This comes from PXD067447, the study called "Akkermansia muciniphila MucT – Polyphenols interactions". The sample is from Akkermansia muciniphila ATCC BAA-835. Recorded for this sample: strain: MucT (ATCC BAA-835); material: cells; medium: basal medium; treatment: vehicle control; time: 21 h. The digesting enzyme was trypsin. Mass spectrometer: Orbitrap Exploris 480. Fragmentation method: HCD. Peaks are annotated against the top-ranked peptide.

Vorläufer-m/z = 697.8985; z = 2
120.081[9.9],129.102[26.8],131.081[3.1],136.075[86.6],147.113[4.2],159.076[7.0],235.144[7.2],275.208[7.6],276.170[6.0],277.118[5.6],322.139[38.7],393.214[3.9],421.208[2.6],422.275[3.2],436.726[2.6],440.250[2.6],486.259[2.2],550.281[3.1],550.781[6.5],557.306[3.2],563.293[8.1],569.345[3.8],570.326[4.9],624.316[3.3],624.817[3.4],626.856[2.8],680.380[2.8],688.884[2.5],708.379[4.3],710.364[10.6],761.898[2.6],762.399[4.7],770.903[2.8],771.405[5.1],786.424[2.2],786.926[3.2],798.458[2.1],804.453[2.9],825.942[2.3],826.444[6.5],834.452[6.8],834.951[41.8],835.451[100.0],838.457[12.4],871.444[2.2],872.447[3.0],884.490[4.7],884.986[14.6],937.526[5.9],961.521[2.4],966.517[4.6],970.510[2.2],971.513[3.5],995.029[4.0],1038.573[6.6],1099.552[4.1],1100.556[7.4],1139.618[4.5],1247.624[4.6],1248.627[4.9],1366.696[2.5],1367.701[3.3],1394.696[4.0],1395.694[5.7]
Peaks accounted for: y5 at 563.293, y6 +F at 710.364, y7 +K at 838.457, y8 +V at 937.526, y9 +T at 1038.573, y10 +T at 1139.618, y11^2 +L at 626.856, b5-18 at 440.250, p-18^2 at 688.884, immonium F at 120.081
Candidate: AALTTVKFPGFSR - 90%
Elemental formula: C65H103N17O17
Monoisotopic mass: 1393.7718 Da
Error: +7.6 ppm
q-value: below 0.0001
Precursor neutral mass: 1393.782 Da
Order not fixed by the main ion series: P9-R13
Likely interfering peptide: TGYVPGRTPAQYVEFFKK (3+, m/z 696.70): y1 at 147.113, b2 at 159.076, y2 at 275.208, b3 at 322.139, b4 at 421.208, y3 at 422.275, y4 at 569.345